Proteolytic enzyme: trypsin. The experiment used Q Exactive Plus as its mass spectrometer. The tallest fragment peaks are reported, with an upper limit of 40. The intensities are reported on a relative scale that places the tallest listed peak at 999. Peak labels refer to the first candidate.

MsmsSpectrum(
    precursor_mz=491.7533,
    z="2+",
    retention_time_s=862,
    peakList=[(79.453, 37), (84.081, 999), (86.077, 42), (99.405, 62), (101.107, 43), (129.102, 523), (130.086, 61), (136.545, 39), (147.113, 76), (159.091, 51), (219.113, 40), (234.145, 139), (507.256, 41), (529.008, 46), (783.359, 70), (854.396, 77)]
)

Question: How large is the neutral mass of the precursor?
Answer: 981.492 Da, which is the difference m/z − 1.00728 multiplied by 2.

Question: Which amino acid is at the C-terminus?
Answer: Lysine, symbol K.

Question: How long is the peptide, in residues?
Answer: 8 residues in total.

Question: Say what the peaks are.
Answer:
147.113 y1
234.145 y2
507.256 y4
783.359 y6
854.396 y7
129.102 y1-H2O
130.086 y1-NH3
101.107 a1
84.081 K-NH3 immonium
159.091 W immonium

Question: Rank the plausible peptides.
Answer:
1) KAFESWSK [0.99]

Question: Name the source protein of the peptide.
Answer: Aldehyde dehydrogenase domain-containing protein (XELAEV_18037826mg, A0A974CDA3), residues 134 to 141; the same sequence is also encoded elsewhere (other genes: 3).

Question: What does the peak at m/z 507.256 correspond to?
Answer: What appears at m/z 507.256 is y4, namely the last 4 residues (SWSK), charge 1+.